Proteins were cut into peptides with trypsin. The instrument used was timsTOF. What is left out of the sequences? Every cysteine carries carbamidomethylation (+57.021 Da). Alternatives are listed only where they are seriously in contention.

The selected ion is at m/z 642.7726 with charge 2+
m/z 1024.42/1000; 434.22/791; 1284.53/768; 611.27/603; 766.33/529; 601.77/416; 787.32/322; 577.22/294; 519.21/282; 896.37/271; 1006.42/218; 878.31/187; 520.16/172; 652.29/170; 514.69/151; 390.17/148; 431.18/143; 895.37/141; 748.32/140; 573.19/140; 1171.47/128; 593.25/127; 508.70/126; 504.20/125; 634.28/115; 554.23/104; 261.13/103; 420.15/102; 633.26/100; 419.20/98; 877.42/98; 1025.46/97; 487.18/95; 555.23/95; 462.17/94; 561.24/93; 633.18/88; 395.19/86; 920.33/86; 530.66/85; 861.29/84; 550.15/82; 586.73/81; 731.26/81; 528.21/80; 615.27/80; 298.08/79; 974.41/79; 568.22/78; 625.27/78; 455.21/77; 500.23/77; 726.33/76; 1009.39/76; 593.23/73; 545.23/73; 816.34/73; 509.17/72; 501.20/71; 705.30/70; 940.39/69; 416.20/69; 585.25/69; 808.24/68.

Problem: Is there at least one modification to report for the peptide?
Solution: Yes, it is modified: oxidation on M2 and dioxidation on W6.

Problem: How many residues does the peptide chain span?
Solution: 10 amino acid residues.

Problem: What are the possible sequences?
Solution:
1. LM(+15.99)EENW(+31.99)SAEK	90%

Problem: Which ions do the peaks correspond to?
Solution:
1024.42 y8
434.22 y4
1284.53 parent
766.33 y6
577.22 y9-H2O 2+
519.21 b4
1006.42 y8-H2O
652.29 y5
390.17 b3
895.37 y7
748.32 y6-H2O
1171.47 y9
504.20 y8-NH3 2+
634.28 y5-H2O
261.13 b2
420.15 internal-NW(+31.99)S
633.26 b5
920.33 b7-H2O
455.21 b4-CH4SO
1009.39 b8
501.20 b4-H2O

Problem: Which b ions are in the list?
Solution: b2, b3, b4, b5 and b8.